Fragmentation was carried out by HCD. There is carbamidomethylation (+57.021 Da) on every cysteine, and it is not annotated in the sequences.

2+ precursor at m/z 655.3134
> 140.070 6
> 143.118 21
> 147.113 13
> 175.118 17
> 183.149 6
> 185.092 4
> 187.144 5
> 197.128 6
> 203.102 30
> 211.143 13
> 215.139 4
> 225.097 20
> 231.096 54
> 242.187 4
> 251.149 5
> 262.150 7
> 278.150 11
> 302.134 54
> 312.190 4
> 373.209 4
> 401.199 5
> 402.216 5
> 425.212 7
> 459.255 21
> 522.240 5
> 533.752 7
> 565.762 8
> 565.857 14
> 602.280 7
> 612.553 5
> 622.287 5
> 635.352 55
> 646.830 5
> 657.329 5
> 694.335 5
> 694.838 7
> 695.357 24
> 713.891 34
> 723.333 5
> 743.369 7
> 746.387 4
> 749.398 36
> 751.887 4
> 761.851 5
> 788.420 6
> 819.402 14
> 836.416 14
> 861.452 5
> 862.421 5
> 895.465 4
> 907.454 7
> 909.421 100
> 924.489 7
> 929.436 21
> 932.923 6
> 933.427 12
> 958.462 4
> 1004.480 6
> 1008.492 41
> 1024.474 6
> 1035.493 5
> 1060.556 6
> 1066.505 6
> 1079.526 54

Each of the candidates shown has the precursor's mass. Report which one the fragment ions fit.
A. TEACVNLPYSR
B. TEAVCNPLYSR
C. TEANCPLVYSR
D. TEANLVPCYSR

B; TEAVCNPLYSR.

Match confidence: 0.99
Assignments: {"y1": 175.118, "PL-CO internal": 183.149, "a2": 203.102, "PL internal": 211.143, "b2": 231.096, "y2": 262.150, "b3": 302.134, "a4": 373.209, "b4": 401.199, "y3": 425.212, "y5": 635.352, "y6": 749.398, "y7": 909.421, "y8": 1008.492, "y9": 1079.526}